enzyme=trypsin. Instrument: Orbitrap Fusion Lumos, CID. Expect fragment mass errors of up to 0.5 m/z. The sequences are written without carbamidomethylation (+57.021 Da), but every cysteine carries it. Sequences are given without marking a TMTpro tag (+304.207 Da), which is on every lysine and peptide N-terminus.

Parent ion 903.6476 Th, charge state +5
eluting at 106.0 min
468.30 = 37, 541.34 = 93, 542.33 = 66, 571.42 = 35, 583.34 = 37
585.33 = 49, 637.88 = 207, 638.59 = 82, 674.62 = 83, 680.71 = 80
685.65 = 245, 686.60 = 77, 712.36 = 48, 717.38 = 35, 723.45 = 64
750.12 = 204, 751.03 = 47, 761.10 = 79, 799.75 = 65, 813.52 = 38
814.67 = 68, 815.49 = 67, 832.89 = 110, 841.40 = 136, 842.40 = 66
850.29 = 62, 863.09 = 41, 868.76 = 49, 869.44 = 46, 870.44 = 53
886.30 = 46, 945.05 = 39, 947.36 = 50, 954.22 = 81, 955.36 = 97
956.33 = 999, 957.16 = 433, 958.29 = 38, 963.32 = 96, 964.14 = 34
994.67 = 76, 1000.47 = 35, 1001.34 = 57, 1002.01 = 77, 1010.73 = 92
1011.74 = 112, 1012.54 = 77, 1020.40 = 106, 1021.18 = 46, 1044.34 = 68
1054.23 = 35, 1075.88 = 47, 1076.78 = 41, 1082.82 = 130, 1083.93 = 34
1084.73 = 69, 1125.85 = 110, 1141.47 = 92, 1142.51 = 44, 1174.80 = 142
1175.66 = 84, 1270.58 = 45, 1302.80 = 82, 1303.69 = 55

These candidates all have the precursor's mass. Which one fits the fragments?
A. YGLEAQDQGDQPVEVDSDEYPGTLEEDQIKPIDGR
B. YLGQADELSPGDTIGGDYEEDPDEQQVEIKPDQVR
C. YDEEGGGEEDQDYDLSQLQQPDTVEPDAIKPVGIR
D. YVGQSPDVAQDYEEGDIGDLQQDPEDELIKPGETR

(C)

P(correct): 0.99
What each peak is: 956.33 y15 2+ | 685.65 y10 2+ | 750.12 y11 2+ | 1174.80 b18 2+ | 841.40 b4 | 1020.40 y16 2+ | 955.36 b6 | 541.34 y5 | 1141.47 b8 | 1302.80 b20 2+ | 842.40 b4 M+1 | 712.36 b3 | 1270.58 b9 | 1142.51 b8 M+1 | 468.30 b1 | 583.34 b2